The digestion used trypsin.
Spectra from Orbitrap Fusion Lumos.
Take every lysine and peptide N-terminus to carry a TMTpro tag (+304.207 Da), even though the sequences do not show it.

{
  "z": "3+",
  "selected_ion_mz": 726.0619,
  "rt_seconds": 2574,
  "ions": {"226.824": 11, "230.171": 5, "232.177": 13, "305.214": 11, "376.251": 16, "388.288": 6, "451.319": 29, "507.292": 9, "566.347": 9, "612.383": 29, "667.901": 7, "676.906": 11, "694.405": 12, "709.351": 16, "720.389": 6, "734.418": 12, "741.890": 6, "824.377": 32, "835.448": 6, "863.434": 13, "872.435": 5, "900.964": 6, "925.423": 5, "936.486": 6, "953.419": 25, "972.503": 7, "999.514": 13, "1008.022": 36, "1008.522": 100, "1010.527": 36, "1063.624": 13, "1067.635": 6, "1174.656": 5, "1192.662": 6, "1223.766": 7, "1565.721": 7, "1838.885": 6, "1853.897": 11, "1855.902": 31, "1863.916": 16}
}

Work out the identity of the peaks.
y1 (451.32), y2 (566.35), y3 (694.41), y5 (1223.77), y5++ (612.38), y6++ (676.91), y7++ (734.42), y9++ (835.45), y10++ (900.96), b1 (376.25), b2 (507.29), b4 (709.35), b5 (824.38), b6 (953.42), b8++ (741.89), b10++ (863.43), y6-H2O++ (667.90), a6 (925.42), p-NH3+++ (720.39), tag ion (305.21)

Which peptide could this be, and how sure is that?
AMSDDEPKQDK
Posterior probability: 99%
Other contenders: nothing close

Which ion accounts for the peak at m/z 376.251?
The peak at m/z 376.251 comes from b1, that is, the first residue (A), charge 1+.

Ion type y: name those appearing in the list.
y1, y2, y3, y5, y6, y7, y9 and y10.

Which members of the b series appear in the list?
b1, b2, b4, b5, b6, b8 and b10.

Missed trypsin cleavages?
missed=1; after K8.